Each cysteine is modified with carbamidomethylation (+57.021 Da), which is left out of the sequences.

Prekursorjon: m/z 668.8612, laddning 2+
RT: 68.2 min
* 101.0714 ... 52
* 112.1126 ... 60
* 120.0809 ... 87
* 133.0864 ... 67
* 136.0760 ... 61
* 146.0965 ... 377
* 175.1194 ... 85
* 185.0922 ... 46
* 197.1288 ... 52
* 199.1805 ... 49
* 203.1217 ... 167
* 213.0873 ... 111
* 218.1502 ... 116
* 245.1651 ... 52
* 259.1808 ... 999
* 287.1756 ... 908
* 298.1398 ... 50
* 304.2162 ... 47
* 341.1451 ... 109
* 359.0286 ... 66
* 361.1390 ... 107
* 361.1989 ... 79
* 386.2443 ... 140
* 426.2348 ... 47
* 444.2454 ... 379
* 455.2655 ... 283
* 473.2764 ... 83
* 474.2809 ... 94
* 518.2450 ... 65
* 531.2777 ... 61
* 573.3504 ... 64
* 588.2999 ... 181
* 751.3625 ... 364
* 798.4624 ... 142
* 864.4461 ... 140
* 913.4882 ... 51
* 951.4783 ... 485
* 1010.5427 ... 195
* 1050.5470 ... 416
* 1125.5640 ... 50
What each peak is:
218.1502 y2 +AK
444.2454 y4 +PE
531.2777 y5 +S
588.2999 y6 +G
751.3625 y7 +Y
864.4461 y8 +I
951.4783 y9 +S
1050.5470 y10 +V
287.1756 b2 +(+26)-IF
386.2443 b3 +V
473.2764 b4 +S
426.2348 y4-H2O
455.2655 b4-H2O
112.1126 a1
259.1808 a2
185.0922 internal SP
298.1398 internal PEA
120.0809 imm(F)
136.0760 imm(Y)
Assignment: (+26)-IFVSIYGSPEAK - very likely, 85%
Backbone bonds with an ion: 8 of 11 | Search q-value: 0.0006

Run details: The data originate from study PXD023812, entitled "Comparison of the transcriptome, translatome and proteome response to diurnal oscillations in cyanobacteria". The sample originates from Synechocystis sp. PCC 6803 substr. GT-I. Recorded for this sample: strain: PCC 6803 substrain GT-I; material: cells; medium: BG-11; setting: turbidostat photobioreactor, artificial day-night light regime, 7% CO2. Proteolysis was carried out with trypsin. How were the spectra acquired? On Q Exactive HF, using HCD.